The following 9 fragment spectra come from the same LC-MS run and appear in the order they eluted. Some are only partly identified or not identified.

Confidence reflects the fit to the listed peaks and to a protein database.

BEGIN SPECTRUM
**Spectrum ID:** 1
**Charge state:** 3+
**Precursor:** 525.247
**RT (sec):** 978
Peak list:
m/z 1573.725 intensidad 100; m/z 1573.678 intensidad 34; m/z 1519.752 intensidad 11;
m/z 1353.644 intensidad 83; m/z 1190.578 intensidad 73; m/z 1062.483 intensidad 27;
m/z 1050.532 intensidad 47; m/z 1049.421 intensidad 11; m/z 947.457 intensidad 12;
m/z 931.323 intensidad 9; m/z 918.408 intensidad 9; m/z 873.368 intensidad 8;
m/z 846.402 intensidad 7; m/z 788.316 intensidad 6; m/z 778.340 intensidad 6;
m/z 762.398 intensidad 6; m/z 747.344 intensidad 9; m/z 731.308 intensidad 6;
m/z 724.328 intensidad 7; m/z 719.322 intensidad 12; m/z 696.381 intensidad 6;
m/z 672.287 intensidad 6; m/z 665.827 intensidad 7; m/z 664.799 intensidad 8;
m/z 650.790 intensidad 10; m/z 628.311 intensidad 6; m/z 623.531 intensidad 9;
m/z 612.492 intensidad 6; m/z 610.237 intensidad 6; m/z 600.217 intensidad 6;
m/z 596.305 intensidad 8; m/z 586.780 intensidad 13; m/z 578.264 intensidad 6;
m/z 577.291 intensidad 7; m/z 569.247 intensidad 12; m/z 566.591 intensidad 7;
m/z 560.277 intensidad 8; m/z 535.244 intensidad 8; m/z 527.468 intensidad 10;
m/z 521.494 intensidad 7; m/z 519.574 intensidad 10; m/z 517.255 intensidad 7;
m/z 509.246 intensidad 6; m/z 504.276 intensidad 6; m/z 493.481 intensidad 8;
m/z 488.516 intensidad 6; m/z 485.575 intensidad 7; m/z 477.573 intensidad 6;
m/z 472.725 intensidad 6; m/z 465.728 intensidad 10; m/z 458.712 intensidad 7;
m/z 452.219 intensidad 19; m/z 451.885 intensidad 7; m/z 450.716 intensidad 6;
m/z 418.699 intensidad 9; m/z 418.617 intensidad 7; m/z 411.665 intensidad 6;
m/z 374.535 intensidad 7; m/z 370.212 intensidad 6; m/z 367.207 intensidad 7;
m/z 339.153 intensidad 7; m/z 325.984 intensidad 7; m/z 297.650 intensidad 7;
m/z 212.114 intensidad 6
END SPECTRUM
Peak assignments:
- y12+++, 451.89
- prec-NH3+++, 519.57
- y8, 846.40
- y9, 947.46
- y10, 1062.48
- y11, 1190.58
- y12, 1353.64
- prec, 1573.73
Peptide call: GYYKDTGERNDGAK
How sure: 0.90

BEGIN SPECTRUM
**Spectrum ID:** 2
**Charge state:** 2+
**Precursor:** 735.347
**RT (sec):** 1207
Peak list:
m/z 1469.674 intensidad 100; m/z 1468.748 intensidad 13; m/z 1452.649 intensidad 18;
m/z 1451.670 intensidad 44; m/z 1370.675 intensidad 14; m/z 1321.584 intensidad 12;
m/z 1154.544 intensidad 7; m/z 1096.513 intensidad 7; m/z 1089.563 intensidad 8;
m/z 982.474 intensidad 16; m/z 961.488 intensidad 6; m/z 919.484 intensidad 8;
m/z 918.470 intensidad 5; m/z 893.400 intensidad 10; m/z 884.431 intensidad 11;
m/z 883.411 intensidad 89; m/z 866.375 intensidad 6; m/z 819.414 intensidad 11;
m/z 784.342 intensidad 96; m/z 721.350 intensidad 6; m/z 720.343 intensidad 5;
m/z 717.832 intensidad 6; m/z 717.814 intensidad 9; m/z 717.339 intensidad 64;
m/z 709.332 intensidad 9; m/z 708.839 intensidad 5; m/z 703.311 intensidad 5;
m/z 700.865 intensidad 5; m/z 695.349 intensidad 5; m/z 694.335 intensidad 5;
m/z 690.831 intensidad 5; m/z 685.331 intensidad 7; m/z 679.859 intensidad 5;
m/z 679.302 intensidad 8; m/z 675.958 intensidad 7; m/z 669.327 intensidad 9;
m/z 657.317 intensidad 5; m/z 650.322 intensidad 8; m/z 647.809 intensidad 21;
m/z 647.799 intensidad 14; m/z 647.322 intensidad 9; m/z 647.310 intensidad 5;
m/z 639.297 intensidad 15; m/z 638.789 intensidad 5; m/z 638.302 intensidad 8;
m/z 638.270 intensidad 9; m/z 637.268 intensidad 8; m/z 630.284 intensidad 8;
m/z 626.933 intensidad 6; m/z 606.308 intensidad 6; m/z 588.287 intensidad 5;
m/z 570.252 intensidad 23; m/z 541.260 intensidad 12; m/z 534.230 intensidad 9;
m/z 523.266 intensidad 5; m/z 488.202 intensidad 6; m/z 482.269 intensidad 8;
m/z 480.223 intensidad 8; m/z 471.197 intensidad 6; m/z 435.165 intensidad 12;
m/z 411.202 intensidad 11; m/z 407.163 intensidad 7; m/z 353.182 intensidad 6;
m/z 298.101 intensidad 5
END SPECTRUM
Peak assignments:
- b6, 488.20
- b7-NH3, 570.25
- y5, 637.27
- y12-H2O++, 647.31
- y12-NH3++, 647.80
- b8-NH3, 669.33
- y13-H2O++, 690.83
- y6-CH4SO, 720.34
- y6, 784.34
- y7-NH3, 866.38
- y7, 883.41
- y8-CH4SO, 918.47
- y8, 982.47
- y9, 1096.51
- prec, 1469.67
Peptide call: ASSAGNVVFNNSM[+15.9949]R
How sure: 0.90

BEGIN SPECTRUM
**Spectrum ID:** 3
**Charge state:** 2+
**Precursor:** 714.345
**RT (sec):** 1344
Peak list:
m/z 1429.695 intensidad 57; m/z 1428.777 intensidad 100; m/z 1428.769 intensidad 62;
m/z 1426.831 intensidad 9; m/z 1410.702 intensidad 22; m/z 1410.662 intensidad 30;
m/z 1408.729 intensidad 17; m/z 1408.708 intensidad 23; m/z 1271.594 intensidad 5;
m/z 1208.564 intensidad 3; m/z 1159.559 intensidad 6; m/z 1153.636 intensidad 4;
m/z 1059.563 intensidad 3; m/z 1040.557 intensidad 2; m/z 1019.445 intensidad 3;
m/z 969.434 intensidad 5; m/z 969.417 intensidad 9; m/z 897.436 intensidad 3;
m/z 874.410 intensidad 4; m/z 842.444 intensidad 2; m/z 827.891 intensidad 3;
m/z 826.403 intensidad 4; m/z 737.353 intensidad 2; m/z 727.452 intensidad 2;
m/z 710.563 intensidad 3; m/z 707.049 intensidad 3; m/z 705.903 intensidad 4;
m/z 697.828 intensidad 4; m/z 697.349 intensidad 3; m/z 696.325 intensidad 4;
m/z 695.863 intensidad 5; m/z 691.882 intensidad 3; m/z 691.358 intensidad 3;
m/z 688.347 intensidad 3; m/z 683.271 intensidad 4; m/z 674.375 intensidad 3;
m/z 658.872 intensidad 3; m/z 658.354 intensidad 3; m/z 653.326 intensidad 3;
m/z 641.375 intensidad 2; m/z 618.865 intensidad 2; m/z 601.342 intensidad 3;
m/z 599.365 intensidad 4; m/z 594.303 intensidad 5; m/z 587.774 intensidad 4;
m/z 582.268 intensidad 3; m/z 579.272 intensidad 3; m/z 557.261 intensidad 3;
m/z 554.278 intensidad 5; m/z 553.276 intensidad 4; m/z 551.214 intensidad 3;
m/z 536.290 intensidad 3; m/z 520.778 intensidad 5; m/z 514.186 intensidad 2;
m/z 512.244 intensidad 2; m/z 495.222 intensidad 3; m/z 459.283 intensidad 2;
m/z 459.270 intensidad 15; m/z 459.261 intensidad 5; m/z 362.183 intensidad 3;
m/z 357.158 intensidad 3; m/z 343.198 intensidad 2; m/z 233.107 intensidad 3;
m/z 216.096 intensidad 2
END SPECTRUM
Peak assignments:
- y4, 459.27
- b4, 554.28
- y5-NH3, 557.26
- y6, 737.35
- y7, 874.41
- b7, 969.42
- y10, 1271.59
Peptide call: RYAYHYDGLNR
How sure: 0.90

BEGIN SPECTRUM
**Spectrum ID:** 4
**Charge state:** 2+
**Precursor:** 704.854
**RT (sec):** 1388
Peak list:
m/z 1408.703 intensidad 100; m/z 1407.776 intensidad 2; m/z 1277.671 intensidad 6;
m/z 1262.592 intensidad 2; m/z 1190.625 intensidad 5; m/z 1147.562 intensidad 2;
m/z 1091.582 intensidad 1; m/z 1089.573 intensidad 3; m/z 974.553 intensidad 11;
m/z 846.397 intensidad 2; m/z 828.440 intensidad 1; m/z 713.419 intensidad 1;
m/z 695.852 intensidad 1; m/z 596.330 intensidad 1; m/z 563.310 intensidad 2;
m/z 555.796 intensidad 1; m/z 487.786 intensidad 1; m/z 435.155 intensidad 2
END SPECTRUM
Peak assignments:
- b4, 435.16
- y9++, 487.79
- y5, 563.31
- prec-H2O++, 695.85
- b8, 846.40
- y9, 974.55
- y10, 1089.57
- b11, 1147.56
- y11, 1190.63
- b12, 1262.59
- y12, 1277.67
- prec, 1408.70
Peptide call: MSTDPSKVSTIDK
How sure: 0.99
From protein: DUF4843 domain-containing protein (D1632_03605, A0A3M7LHJ0)

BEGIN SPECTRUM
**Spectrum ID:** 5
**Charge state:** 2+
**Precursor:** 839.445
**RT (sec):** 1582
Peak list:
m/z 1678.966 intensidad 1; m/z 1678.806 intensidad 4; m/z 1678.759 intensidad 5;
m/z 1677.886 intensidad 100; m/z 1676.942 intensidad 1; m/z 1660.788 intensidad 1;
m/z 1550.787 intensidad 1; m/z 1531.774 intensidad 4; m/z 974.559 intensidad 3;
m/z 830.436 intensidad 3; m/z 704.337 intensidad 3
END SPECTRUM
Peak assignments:
- b6, 704.34
- prec-H2O++, 830.44
- y9, 974.56
- b14, 1531.77
- prec, 1677.89
Peptide call: IRMSTDPSKVSTIDK
How sure: 0.60
Close rivals: other - 0.40

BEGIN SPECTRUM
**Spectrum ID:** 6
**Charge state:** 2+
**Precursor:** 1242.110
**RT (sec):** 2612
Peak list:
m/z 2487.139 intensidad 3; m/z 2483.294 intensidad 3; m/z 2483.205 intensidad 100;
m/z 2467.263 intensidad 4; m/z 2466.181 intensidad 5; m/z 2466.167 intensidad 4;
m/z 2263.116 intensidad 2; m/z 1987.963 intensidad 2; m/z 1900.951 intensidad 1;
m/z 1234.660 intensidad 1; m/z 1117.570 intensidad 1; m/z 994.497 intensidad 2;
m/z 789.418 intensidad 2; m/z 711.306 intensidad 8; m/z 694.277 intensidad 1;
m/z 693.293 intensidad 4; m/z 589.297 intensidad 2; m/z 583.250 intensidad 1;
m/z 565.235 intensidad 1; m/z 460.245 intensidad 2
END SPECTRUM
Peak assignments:
- y4, 460.25
- b5-H2O, 565.24
- b5, 583.25
- y5, 589.30
- b6-H2O, 693.29
- b6-NH3, 694.28
- b6, 711.31
- y7, 789.42
- y18++, 994.50
- y10, 1117.57
- y17, 1900.95
- y18, 1987.96
- y20, 2263.12
- prec, 2483.21
Peptide call: GYFQSQPLTTENSIQSLENAQK
How sure: 0.90

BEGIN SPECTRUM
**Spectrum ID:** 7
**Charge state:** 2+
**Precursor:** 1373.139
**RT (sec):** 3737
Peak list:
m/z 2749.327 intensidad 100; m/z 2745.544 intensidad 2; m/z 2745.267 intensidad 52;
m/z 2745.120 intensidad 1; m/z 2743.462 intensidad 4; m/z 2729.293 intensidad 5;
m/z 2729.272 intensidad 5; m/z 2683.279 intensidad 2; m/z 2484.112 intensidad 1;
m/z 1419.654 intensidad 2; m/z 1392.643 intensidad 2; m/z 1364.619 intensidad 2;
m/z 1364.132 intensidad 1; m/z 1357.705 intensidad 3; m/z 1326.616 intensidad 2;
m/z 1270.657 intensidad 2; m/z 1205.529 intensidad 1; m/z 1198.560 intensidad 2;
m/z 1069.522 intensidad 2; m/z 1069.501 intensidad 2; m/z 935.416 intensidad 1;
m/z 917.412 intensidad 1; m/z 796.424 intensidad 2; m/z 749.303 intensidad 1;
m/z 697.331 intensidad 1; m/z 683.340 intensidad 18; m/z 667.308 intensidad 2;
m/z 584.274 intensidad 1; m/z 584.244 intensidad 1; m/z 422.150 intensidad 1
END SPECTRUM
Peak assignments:
- b3, 422.15
- y4, 584.24
- y5, 697.33
- b6, 749.30
- y8, 1069.52
- y9, 1198.56
- b10, 1205.53
- y10, 1326.62
- prec-H2O++, 1364.13
- prec-NH3++, 1364.62
- b12, 1419.65
- y20, 2484.11
- prec, 2745.27
Peptide call: NFC[+57.0215]VNNDDILTLQEPFQLM[+15.9949]FDR
How sure: 0.90

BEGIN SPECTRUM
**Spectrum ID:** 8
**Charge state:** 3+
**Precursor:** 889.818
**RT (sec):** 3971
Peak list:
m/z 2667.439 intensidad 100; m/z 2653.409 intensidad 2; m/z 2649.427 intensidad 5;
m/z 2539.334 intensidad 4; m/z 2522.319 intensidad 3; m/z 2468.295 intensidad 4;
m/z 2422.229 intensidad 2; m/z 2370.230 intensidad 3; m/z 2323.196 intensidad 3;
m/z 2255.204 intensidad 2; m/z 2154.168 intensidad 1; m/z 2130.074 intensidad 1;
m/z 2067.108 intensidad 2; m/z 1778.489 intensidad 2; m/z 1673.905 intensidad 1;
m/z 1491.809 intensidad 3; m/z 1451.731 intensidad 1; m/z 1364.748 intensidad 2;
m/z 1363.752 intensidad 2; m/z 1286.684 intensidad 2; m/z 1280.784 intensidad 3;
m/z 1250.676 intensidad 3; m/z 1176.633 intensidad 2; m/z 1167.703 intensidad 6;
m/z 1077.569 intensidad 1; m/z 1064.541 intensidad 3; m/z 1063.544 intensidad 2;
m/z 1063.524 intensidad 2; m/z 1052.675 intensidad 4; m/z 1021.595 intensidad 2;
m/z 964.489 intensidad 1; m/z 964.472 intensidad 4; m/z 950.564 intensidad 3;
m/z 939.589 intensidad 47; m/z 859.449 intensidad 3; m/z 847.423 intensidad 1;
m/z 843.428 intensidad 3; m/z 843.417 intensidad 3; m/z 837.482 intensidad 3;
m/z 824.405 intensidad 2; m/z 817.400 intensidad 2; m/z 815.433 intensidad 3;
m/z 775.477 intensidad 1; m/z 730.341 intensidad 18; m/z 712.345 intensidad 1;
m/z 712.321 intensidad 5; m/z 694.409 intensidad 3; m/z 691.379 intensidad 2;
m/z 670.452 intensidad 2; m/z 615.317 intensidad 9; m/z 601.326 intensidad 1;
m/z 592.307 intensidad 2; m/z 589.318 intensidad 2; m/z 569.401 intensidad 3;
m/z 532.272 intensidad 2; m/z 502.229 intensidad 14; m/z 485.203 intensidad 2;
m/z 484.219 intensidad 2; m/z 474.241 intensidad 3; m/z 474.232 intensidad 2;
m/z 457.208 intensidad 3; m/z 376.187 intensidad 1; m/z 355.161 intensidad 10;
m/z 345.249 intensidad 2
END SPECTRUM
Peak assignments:
- y3, 345.25
- b9-NH3++, 474.23
- b10++, 532.27
- b6, 601.33
- y6-H2O, 691.38
- b8, 817.40
- y7, 837.48
- b16++, 859.45
- y8, 950.56
- b9, 964.47
- y9, 1021.60
- b10, 1063.54
- b10 isotope, 1064.54
- y19++, 1077.57
- b11, 1176.63
- y11, 1250.68
- b12-H2O, 1286.68
- y12, 1363.75
- y12 isotope, 1364.75
- y13, 1491.81
- y18, 2067.11
- y19, 2154.17
- y20, 2255.20
- b21, 2323.20
- b22, 2422.23
- y22, 2468.30
- y23-NH3, 2522.32
- y23, 2539.33
- prec, 2667.44
Peptide call: KAVNTSTDFVIQLDNAIKNSYVVK
How sure: 0.99

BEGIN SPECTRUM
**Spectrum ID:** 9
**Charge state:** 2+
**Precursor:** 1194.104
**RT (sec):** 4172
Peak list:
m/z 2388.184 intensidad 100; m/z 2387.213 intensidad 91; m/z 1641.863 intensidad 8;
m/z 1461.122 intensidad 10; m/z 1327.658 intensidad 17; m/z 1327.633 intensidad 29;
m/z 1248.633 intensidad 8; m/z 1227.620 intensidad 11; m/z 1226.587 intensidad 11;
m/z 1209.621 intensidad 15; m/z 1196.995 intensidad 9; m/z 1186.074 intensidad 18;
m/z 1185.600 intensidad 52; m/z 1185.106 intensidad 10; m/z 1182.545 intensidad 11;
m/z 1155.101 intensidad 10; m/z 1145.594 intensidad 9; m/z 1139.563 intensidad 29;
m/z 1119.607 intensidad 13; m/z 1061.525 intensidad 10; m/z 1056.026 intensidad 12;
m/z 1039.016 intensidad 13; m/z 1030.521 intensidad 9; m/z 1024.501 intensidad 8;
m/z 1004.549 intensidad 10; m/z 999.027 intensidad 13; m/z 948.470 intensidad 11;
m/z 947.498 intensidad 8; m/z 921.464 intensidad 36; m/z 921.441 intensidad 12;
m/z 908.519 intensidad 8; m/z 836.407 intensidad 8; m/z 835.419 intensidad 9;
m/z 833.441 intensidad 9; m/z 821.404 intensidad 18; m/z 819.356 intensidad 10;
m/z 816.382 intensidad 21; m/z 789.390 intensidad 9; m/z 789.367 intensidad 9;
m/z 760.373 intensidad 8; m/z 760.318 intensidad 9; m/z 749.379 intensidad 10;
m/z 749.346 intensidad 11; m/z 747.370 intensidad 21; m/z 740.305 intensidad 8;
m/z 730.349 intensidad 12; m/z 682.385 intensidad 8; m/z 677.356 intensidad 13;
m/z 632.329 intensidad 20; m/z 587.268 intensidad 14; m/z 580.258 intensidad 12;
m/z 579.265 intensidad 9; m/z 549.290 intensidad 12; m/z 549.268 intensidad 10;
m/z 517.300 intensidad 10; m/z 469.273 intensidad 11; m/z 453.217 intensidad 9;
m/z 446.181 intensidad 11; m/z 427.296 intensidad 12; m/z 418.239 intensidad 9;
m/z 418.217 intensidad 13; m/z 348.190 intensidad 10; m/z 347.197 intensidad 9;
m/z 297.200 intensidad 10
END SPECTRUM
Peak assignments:
- y3, 347.20
- int(LSLL), 427.30
- y5, 517.30
- y6, 632.33
- b7-NH3, 730.35
- b7, 747.37
- b8-H2O, 816.38
- y9, 921.46
- b9, 947.50
- y21++, 1056.03
- y11, 1139.56
- prec-H2O++, 1185.11
- prec-NH3++, 1185.60
- y12, 1226.59
- b12, 1248.63
- y13, 1327.63
- prec, 2387.21
Peptide call: IYDANGLSLLTSFATSTDVAEAK
How sure: 0.90

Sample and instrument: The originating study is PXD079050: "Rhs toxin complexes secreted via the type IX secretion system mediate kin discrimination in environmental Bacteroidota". Sample origin: Chryseobacterium nematophagum. Conditions of this sample: material: culture supernatant (secreted proteins); genotype: wild type; time: overnight culture; extract: TCA precipitation. The digesting enzyme was trypsin. Analysis was carried out on timsTOF HT.